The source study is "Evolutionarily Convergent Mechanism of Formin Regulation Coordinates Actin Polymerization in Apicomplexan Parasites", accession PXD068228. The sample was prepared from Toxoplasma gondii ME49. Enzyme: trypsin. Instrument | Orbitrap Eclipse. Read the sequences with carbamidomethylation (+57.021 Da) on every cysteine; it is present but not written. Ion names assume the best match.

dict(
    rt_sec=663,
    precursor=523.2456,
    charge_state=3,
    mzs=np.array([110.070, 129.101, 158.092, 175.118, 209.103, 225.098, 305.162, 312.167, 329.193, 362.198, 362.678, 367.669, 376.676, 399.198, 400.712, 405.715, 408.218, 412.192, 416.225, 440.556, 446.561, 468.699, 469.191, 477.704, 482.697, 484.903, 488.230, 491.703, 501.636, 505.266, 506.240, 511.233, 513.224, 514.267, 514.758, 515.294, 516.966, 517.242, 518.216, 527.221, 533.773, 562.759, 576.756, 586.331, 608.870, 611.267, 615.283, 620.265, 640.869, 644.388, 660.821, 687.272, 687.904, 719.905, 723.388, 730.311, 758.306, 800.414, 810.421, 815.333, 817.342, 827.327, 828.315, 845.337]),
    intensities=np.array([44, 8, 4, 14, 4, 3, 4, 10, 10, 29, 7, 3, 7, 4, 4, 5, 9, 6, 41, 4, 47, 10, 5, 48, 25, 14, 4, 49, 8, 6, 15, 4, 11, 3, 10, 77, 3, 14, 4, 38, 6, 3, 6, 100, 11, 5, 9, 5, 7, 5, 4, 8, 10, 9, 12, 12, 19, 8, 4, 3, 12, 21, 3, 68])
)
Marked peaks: y6 (586.331), y5 (515.294), b8 (845.337), b9(2+) (491.703), y13(3+) (446.561), imm H (110.070), y4 (416.225), b10(2+) (527.221), y7(2+) (362.198), b9-H2O(2+) (482.697), b8-H2O (827.327), b7 (758.306), prec-H2O(3+) (517.242), y14(3+) (484.903), y1 (175.118), a8 (817.342), y7 (723.388), a7 (730.311), y3 (329.193), y3-NH3 (312.167), y12(3+) (408.218), b6 (687.272), y11(2+) (533.773), b11(2+) (576.756), y10(2+) (505.266), y8(2+) (405.715), b12(2+) (620.265), b12-H2O(2+) (611.267), y4-NH3 (399.198), internal HA (209.103), y8 (810.421), y1-NH3 (158.092), b10-H2O(2+) (518.216), y13-NH3(2+) (660.821), b8-NH3 (828.315), internal SH (225.098)
Call: DDDRGQASHAVSPGR (very strong)
Mods: none; Theoretical neutral mass: 1566.7135 Da; Cleavages seen: 13 of 14; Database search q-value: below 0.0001; Taxon: Toxoplasma gondii; Observed mass: 1566.715 Da